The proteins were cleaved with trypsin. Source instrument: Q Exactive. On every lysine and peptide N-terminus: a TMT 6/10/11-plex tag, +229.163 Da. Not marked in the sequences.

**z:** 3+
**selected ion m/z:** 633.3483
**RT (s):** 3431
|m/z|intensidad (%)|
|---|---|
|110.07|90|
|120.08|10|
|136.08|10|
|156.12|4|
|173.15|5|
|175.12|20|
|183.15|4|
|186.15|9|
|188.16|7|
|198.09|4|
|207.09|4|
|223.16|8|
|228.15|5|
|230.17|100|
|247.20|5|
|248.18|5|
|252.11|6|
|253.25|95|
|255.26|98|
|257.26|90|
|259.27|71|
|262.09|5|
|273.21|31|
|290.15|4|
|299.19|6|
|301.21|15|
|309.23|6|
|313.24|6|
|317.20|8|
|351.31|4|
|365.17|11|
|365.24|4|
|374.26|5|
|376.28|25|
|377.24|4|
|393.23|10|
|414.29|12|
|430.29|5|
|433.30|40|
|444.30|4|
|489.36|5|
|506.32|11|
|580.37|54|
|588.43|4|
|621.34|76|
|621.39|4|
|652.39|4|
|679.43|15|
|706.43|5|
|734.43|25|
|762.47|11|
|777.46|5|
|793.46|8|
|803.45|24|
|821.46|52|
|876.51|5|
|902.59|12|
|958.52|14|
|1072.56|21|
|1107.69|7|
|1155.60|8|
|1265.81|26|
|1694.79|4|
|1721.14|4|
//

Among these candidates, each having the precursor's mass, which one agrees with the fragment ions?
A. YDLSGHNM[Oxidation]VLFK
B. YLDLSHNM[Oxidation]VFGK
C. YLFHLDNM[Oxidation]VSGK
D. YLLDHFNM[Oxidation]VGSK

Pick B, YLDLSHNM[Oxidation]VFGK. Matches among the b and y ions: 3 for A, 11 for B, 4 for C and 4 for D.

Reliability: 0.99
Identified fragments: 376.28: y1, 433.30: y2, 580.37: y3, 679.43: y4, 393.23: b1, 506.32: b2, 621.34: b3, 734.43: b4, 821.46: b5, 958.52: b6, 1072.56: b7, 762.47: y5-CH4SO, 876.51: y6-CH4SO, 803.45: b5-H2O, 1155.60: b8-CH4SO, 365.24: a1, 706.43: a4, 793.46: a5, 110.07: imm. H, 120.08: imm. F, 136.08: imm. Y, 230.17: whole tag